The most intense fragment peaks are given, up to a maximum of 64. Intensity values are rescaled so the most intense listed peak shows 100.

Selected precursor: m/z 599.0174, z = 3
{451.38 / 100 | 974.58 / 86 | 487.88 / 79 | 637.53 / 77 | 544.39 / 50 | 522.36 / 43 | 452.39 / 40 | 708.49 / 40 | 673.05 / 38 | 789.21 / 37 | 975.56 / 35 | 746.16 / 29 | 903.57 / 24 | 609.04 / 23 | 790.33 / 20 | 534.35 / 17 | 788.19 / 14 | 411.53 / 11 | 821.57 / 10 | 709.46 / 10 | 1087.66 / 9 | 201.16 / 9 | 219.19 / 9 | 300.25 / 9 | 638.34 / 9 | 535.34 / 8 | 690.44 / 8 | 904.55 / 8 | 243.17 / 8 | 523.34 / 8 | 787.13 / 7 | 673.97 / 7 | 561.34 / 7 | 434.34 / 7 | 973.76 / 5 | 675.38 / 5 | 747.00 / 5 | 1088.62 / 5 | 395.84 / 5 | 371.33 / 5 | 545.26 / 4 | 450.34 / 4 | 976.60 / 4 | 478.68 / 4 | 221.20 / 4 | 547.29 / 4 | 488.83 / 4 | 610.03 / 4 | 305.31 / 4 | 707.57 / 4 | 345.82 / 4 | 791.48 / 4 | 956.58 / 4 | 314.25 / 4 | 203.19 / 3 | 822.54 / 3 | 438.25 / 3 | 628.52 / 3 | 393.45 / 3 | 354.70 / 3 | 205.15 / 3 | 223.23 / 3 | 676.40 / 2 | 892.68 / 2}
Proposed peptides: {"[iTRAQ8plex]-ELQDLALQ[Deamidated]GAK[iTRAQ8plex]": "99%"}
Formula: C65[13C]14H135N19[15N]2O25; Mass error: -2.5 ppm; Matched intensity: 68%; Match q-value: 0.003; Protein match: Chromogranin-A (Chga, P10354); Order taken from the database: E1-L2, D4-L5
Peak labels:
y(5)++ 411.53
y(1)+ 451.38
b(6)++ 487.88
y(2)+ 522.36
y(2)+ 13C 523.34
b(7)++ 544.39
b(2)+ 547.29
b(8)++ 609.04
b(9)-H2O++ 628.52
b(9)++ 637.53
b(10)++ 673.05
b(3)+ 675.38
b(3)+ 13C 676.40
y(4)-H2O+ 690.44
y(4)+ 708.49
y(4)+ 13C 709.46
y(5)+ 821.57
y(5)+ 13C 822.54
y(6)+ 892.68
b(5)+ 903.57
b(5)+ 13C 904.55
b(6)-H2O+ 956.58
b(6)+ 974.58
b(6)+ 13C 975.56
b(7)+ 1087.66
b(7)+ 13C 1088.62

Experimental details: Sample: Rattus rattus. Sample conditions: material: INS-1E insulinoma cells; strain: INS-1E. Proteins were cut into peptides with trypsin. Fragmentation by CID; spectra measured on LTQ Orbitrap Velos. Fragment masses are of low resolution, good to about 0.5 m/z.